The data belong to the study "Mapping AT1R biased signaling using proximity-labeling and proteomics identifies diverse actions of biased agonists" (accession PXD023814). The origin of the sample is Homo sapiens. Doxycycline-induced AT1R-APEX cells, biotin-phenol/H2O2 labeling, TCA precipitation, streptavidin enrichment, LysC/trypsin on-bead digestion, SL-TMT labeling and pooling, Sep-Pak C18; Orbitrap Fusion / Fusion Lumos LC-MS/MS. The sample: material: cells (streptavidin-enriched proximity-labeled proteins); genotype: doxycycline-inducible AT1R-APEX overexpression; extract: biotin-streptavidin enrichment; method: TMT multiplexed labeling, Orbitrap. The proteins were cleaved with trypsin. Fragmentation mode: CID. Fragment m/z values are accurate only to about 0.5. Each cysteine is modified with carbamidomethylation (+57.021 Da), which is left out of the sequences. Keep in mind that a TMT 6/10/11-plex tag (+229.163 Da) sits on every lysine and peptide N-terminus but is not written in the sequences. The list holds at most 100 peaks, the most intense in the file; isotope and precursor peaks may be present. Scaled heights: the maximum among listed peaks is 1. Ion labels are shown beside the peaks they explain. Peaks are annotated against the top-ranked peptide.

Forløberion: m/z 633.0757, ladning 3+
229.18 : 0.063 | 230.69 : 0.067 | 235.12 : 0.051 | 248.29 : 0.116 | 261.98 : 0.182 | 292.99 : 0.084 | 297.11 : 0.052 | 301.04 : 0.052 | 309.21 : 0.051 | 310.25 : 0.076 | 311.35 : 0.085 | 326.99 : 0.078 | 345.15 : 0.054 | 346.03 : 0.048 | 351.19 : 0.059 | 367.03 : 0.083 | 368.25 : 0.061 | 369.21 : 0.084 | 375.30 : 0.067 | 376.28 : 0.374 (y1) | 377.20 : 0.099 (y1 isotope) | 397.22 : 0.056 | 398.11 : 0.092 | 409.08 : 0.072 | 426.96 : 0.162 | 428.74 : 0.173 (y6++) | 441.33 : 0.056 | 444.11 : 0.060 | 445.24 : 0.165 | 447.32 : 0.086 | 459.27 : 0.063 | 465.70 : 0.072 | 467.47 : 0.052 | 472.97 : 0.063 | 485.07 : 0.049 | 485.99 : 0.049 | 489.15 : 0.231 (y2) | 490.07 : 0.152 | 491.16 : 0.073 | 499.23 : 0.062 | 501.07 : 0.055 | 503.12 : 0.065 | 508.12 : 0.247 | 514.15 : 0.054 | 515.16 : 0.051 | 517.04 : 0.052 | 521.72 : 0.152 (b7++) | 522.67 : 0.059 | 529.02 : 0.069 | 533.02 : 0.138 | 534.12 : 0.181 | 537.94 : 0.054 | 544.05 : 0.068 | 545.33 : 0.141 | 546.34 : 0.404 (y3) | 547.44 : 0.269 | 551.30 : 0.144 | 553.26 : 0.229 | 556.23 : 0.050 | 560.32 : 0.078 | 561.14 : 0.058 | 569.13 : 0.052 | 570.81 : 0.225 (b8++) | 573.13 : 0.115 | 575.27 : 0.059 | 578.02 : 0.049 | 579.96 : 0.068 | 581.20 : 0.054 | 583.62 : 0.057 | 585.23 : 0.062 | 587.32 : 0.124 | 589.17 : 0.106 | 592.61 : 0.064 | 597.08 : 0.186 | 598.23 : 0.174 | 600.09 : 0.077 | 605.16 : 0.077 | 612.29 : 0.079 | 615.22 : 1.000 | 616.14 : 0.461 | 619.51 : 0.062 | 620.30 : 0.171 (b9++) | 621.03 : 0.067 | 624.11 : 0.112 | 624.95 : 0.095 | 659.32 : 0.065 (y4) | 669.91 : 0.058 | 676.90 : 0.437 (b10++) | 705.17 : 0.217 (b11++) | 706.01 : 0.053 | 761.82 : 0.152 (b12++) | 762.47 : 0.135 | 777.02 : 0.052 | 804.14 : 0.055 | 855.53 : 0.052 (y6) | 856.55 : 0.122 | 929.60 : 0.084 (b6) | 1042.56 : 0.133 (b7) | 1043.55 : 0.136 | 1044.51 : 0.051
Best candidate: VWLGIMLPVLGIK
Estimated confidence: 90%
Also possible: n/a
Modifications: only the fixed ones | Formula: C87[13C]8H159N17[15N]2O18S | Theoretical neutral mass: 1896.2040 Da | Mass error: +0.7 ppm | Intensity explained: 25% | Backbone bonds with an ion: 7 of 12 | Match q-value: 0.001 | From protein: Transmembrane protein 214 (TMEM214, Q6NUQ4) | Position in protein: 276-288 | Species: Homo sapiens | Observed mass: 1896.205 Da | Residues the ladder does not order: V1-M6